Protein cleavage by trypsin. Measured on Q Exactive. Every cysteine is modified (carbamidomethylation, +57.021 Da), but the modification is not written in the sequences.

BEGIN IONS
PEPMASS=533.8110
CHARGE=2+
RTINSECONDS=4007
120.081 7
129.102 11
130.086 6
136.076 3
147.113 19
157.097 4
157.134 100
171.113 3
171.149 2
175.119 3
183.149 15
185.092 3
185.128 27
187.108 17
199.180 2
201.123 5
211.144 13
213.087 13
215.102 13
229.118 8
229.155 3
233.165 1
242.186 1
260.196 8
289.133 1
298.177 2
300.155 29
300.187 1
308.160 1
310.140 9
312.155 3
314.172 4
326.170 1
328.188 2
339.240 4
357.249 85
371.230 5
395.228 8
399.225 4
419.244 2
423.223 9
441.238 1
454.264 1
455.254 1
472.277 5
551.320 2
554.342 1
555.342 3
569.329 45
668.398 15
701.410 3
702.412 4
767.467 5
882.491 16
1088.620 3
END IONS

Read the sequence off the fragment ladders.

Taking the precursor at m/z 533.8110 with its charge of 2+, we get a neutral mass of 1065.607 Da.

The y ladder begins at 19.018 (water plus a proton) and is read from the C-terminus:
y1 147.113: +128.095 = K
y2 260.196: +113.083 = L/I
y3 357.249: +97.053 = P
y4 472.277: +115.028 = D
y5 569.329: +97.052 = P
y6 668.398: +99.069 = V
y7 767.467: +99.069 = V
y8 882.491: +115.024 = D
MH+ - last y ion: 184.12 = possibly A + L/I (order not shown)

b series, read from the N-terminus, beginning at a proton (1.007):
b2 185.128: +184.121 = possibly A + L/I (order not shown)
b3 300.155: +115.027 = D
b4 399.225: +99.070 = V

Sequence with mass gaps: [184.121]DVVPDPLK. Read L as L or I.

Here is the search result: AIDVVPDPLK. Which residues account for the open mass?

184.121: AI, 184.121 by calculation
Calculated mass 1065.607 Da; observed 1065.607 Da.

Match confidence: very high
What each peak is:
m/z 147.113: y1 +K
m/z 260.196: y2 +L
m/z 357.249: y3 +P
m/z 472.277: y4 +D
m/z 569.329: y5 +P
m/z 668.398: y6 +V
m/z 767.467: y7 +V
m/z 882.491: y8 +D
m/z 185.128: b2 +AI
m/z 300.155: b3 +D
m/z 399.225: b4 +V
m/z 129.102: y1-18
m/z 130.086: y1-17
m/z 242.186: y2-18
m/z 339.240: y3-18
m/z 454.264: y4-18
m/z 455.254: y4-17
m/z 551.320: y5-18
m/z 157.134: a2
m/z 371.230: a4
m/z 183.149: PL-28 internal
m/z 185.092: PD-28 internal
m/z 187.108: DV-28 internal
m/z 201.123: ID-28 internal
m/z 211.144: PL internal
m/z 213.087: PD internal
m/z 215.102: DV internal
m/z 229.118: ID internal
m/z 310.140: PDP internal
m/z 312.155: VPD internal
m/z 314.172: DVV internal
m/z 326.170: DPL internal
m/z 328.188: IDV internal
m/z 423.223: PDPL internal